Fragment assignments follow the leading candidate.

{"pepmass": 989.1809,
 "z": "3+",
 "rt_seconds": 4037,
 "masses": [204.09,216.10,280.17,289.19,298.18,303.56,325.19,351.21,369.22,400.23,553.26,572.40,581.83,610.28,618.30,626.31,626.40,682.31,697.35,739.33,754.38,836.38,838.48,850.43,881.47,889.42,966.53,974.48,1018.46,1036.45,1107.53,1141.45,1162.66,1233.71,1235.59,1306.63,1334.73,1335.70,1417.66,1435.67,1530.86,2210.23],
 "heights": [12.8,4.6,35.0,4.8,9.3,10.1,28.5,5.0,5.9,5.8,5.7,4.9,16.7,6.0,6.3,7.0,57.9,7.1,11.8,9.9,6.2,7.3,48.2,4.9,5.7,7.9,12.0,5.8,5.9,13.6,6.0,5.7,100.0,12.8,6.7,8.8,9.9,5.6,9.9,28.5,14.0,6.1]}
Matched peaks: 626.40 = y6; 838.48 = y8 +PD; 966.53 = y9 +Q; 1162.66 = y11 +PV; 581.83 = y11 2+; 1233.71 = y12 +A; 1334.73 = y13 +T; 1530.86 = y15 +PV; 400.23 = b4; 626.31 = b6 +PE; 697.35 = b7 +A; 754.38 = b8 +G; 1235.59 = b13; 1306.63 = b14 +A; 1435.67 = b15 +E; 1417.66 = b15-H2O; 216.10 = int SQ; 280.17 = int PVT-H2O; 298.18 = int PVT; 325.19 = int PVQ; 369.22 = int PVTA; 553.26 = int PGPTEA
Best hit: ALSQPEAGPGPTEAEPVTAPVQPDPAALVR
Reliability: 90%
Modified residues: none
Calculated monoisotopic mass: 2964.5193 Da
Precursor error: +0.5 ppm
Matched intensity: 76%
Bonds covered: 13 of 29
Taxon: Bos taurus
Observed mass: 2964.521 Da

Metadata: Organism of origin: Bos taurus. Sample details: strain: German Holstein; material: kidney cortex and medulla; medium: total mixed ration, 15% crude protein. Digest: trypsin. Tandem mass spectra were obtained on Q Exactive HF.